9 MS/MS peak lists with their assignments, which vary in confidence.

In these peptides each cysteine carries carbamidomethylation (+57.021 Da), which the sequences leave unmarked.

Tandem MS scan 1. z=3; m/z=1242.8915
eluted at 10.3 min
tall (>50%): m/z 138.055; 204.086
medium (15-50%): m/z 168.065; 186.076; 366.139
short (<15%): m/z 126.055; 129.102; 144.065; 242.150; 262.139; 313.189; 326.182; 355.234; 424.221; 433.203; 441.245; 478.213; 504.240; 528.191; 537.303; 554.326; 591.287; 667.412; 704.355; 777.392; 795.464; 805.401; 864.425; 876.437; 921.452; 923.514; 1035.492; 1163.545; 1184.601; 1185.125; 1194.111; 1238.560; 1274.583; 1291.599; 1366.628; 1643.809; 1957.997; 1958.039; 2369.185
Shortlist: not identified

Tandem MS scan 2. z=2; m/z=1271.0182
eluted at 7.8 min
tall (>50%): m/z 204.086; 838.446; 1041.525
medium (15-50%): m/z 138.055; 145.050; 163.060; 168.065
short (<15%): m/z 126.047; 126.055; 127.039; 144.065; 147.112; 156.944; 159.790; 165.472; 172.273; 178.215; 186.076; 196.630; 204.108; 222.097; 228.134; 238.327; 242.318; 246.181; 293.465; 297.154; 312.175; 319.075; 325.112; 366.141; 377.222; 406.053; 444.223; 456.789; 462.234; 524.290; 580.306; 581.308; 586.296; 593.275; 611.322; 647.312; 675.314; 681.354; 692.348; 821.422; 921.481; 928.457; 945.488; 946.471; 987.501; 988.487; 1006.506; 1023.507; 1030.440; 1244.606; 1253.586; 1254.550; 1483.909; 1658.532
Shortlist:
* N[+1702.5813]ISFMVK: 90%
Calculated monoisotopic mass: 2540.0232 Da
Share of listed intensity explained: 68%
Bonds covered: 5 of 6
Order not shown by the fragments: N1-I2
Annotated peaks: HexNAc fragment oxonium = 138.06, HexNAc fragment oxonium = 144.07, y1 = 147.11, HexNAc-2H2O oxonium = 168.07, HexNAc-H2O oxonium = 186.08, HexNAc oxonium = 204.09, b2 = 228.13, y2 = 246.18, b3-H2O = 297.15, HexHexNAc oxonium = 366.14, y3 = 377.22, b4-H2O = 444.22, b4 = 462.23, y4 = 524.29, b5 = 593.28, y5 = 611.32, b6-NH3 = 675.31, b6 = 692.35, Y0 = 838.45, Y1 = 1041.53, Y2 = 1244.61

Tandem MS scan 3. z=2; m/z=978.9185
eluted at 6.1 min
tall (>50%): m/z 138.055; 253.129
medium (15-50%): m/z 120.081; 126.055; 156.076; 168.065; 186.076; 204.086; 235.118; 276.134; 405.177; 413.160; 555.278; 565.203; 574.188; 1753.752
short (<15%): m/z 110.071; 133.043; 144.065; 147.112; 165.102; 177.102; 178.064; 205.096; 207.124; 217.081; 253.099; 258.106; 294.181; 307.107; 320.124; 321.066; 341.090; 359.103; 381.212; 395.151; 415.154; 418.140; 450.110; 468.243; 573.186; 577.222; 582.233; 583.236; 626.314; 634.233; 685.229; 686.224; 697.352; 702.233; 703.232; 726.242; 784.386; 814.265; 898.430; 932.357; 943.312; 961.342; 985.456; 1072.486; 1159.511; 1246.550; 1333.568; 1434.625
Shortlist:
* GFDTSSSSSNSAASSSFK with O-linked sugar of composition HexNAc1 (+203.079 Da) (unlocalised): 90%
Annotated peaks: imm F = 120.08, HexNAc fragment oxonium = 138.06, HexNAc fragment oxonium = 144.07, y1 = 147.11, HexNAc-2H2O oxonium = 168.07, a2 = 177.10, HexNAc-H2O oxonium = 186.08, HexNAc oxonium = 204.09, b2 = 205.10, int(DT) = 217.08, y2 = 294.18, b3 = 320.12, y3 = 381.21, y4 = 468.24, y5 = 555.28, b6-H2O = 577.22, y6 = 626.31, y7 = 697.35, y8 = 784.39, y9 = 898.43, y10 = 985.46, y11 = 1072.49, y12 = 1159.51, y13 = 1246.55, y14 = 1333.57, y15 = 1434.63, Y0 = 1753.75

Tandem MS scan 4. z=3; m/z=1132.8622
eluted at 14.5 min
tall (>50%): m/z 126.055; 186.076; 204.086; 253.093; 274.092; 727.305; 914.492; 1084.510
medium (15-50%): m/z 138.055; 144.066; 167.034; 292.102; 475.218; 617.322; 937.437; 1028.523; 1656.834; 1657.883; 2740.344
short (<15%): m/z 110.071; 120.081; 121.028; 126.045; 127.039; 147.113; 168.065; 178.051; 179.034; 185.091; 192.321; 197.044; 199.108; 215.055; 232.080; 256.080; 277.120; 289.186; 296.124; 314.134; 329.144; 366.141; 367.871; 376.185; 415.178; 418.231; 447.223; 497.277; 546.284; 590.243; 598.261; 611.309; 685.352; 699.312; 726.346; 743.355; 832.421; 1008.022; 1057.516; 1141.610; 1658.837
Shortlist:
* HDPTFEPLFPSETTLNPSLAQEAAK with O-linked sugar of composition HexNAc1Hex1NeuAc1 (+656.228 Da); the site is not settled: 90%
Annotated peaks: imm H = 110.07, imm F = 120.08, HexNAc fragment oxonium = 138.06, HexNAc fragment oxonium = 144.07, y1 = 147.11, HexNAc-2H2O oxonium = 168.07, int(PS) = 185.09, HexNAc-H2O oxonium = 186.08, int(PT) = 199.11, HexNAc oxonium = 204.09, b2 = 253.09, NeuAc-H2O oxonium = 274.09, int(FE) = 277.12, y3 = 289.19, NeuAc oxonium = 292.10, int(DPT-H2O) = 296.12, int(DPT) = 314.13, int(AQE) = 329.14, HexHexNAc oxonium = 366.14, y4 = 418.23, int(PTFE) = 475.22, y5 = 546.28, b5 = 598.26, y6 = 617.32, int(PTFEPL) = 685.35, b12++ = 699.31, b6 = 727.31, y9 = 914.49, b8 = 937.44, y10 = 1028.52, b9 = 1084.51, y11 = 1141.61, y16 = 1656.83, Y0 = 2740.34

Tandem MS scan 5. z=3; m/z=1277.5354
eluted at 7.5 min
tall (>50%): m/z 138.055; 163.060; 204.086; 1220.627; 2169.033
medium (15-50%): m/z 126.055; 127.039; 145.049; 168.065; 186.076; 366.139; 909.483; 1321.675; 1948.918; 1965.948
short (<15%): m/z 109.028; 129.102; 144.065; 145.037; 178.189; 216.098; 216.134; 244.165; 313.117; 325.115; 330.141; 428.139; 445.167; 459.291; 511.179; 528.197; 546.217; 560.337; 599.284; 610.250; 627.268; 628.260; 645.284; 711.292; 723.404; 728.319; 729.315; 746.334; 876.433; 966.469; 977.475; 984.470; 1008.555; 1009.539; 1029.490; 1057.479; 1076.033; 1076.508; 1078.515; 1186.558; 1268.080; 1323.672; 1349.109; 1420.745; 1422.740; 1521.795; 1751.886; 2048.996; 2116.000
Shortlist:
* SQN[+1864.6342]DTVTPDVWYTSKPK: 90%
Calculated monoisotopic mass: 3829.5821 Da
Share of listed intensity explained: 68%
Bonds covered: 12 of 16
Order not shown by the fragments: S1-Q2, P8-D9, S14-K15, P16-K17
Annotated peaks: y1-H2O = 129.10, HexNAc fragment oxonium = 138.06, HexNAc fragment oxonium = 144.07, HexNAc-2H2O oxonium = 168.07, HexNAc-H2O oxonium = 186.08, HexNAc oxonium = 204.09, b2 = 216.10, int(SK) = 216.13, y2 = 244.17, b3-NH3 = 313.12, b3 = 330.14, HexHexNAc oxonium = 366.14, b4-NH3 = 428.14, b4 = 445.17, y4 = 459.29, Hex2HexNAc oxonium = 528.20, b5 = 546.22, y5 = 560.34, b6-H2O = 627.27, b6-NH3 = 628.26, b6 = 645.28, y6 = 723.40, b7-H2O = 728.32, b7 = 746.33, y7 = 909.48, y8 = 1008.56, a10 = 1029.49, b10 = 1057.48, Y2++ = 1186.56, y10 = 1220.63, y11 = 1321.68, y12 = 1420.75, y13 = 1521.80, Y0 = 1965.95, Y1 = 2169.03

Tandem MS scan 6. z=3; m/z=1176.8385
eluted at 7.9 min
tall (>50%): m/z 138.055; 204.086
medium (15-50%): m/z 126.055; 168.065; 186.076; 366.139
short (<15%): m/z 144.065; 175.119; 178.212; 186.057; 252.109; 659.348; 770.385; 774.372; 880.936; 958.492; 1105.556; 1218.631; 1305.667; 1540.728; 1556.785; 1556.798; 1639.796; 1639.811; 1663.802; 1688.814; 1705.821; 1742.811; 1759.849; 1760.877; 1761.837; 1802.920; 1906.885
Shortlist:
* NHSIFLADINQER plus an N-glycan near 1972 Da; its composition is open: 90%
Annotated peaks: HexNAc fragment oxonium = 138.06, HexNAc fragment oxonium = 144.07, HexNAc-2H2O oxonium = 168.07, y1 = 175.12, HexNAc-H2O oxonium = 186.08, HexNAc oxonium = 204.09, b2 = 252.11, HexHexNAc oxonium = 366.14, y5 = 659.35, y6 = 774.37, y8 = 958.49, y9 = 1105.56, y10 = 1218.63, y11 = 1305.67, Y0 = 1556.79, Y1 = 1759.85

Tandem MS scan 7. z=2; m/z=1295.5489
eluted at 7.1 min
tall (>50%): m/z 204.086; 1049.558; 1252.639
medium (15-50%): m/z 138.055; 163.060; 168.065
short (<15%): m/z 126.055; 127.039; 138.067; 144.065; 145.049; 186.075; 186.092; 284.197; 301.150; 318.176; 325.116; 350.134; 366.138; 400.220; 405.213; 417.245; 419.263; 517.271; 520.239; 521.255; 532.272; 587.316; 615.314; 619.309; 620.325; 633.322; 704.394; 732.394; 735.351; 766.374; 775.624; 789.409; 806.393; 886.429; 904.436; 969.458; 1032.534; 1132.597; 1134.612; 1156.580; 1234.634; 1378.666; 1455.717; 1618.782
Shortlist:
* LGIYADVGN[+1540.5285]K: 90%
Calculated monoisotopic mass: 2589.0838 Da
Share of listed intensity explained: 74%
Bonds covered: 5 of 9
Order not shown by the fragments: L1-I3, Y4-A5, N9-K10
Annotated peaks: HexNAc fragment oxonium = 138.06, HexNAc fragment oxonium = 144.07, HexNAc-2H2O oxonium = 168.07, HexNAc-H2O oxonium = 186.08, HexNAc oxonium = 204.09, b3 = 284.20, y3-NH3 = 301.15, y3 = 318.18, int(YAD) = 350.13, HexHexNAc oxonium = 366.14, y4-NH3 = 400.22, int(GIYA) = 405.21, y4 = 417.25, y5 = 532.27, b6-H2O = 615.31, b6 = 633.32, a7 = 704.39, b7 = 732.39, y7 = 766.37, b8 = 789.41, b9-NH3 = 886.43, Y0 = 1049.56, Y1 = 1252.64, Y2 = 1455.72

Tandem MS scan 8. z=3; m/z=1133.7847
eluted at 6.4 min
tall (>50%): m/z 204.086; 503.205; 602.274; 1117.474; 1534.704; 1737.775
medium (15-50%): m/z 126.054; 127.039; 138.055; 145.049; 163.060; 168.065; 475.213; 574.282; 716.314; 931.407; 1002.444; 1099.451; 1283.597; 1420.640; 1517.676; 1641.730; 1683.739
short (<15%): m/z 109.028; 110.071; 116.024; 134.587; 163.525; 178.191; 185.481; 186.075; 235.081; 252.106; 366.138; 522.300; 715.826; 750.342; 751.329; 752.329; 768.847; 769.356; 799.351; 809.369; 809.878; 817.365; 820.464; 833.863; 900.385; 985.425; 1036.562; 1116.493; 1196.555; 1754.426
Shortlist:
* N[+1864.6342]HSCSEGQISIFR: 90%
Calculated monoisotopic mass: 3398.3336 Da
Share of listed intensity explained: 37%
Bonds covered: 6 of 12
Order not shown by the fragments: S5-E6, G7-I9, S10-R13
Annotated peaks: imm H = 110.07, HexNAc fragment oxonium = 138.06, HexNAc-2H2O oxonium = 168.07, HexNAc-H2O oxonium = 186.08, HexNAc oxonium = 204.09, b2-NH3 = 235.08, b2 = 252.11, HexHexNAc oxonium = 366.14, y4 = 522.30, y7 = 820.46, y9 = 1036.56, y10 = 1196.56, y11 = 1283.60, y12 = 1420.64, Y0 = 1534.70, Y1 = 1737.78

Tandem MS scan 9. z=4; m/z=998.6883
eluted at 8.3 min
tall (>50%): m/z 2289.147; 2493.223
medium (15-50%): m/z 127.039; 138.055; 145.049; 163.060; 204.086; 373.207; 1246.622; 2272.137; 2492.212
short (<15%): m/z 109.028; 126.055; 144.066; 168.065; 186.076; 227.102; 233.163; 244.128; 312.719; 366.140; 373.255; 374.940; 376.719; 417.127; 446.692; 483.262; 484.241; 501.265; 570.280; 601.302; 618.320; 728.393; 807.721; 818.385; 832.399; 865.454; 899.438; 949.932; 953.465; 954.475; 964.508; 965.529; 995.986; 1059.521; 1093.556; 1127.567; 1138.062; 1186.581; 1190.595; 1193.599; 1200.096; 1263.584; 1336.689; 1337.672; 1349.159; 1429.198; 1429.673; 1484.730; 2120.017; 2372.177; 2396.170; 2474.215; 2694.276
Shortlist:
* IFDKN[+1702.5813]STFGSVEVHNLQPEK: 90%
Calculated monoisotopic mass: 3990.7250 Da
Share of listed intensity explained: 46%
Bonds covered: 8 of 19
Order not shown by the fragments: I1-N5, S6-F8, G9-V11, N15-L16, P18-K20
Annotated peaks: HexNAc fragment oxonium = 138.06, HexNAc fragment oxonium = 144.07, HexNAc-2H2O oxonium = 168.07, HexNAc-H2O oxonium = 186.08, HexNAc oxonium = 204.09, int(PE) = 227.10, a2 = 233.16, b4-NH3++ = 244.13, HexHexNAc oxonium = 366.14, y3 = 373.21, y4-H2O = 483.26, y4-NH3 = 484.24, y4 = 501.27, b5-NH3 = 601.30, b5 = 618.32, y6 = 728.39, y7 = 865.45, b8 = 953.47, b8 iso1 = 954.48, y8 = 964.51, y9 = 1093.56, Y1++ = 1246.62, y12 = 1336.69, Y3++ = 1429.20, Y0 = 2289.15, Y1 = 2492.21

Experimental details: The protein sample was treated with trypsin for digestion. Recorded on Orbitrap Fusion Lumos.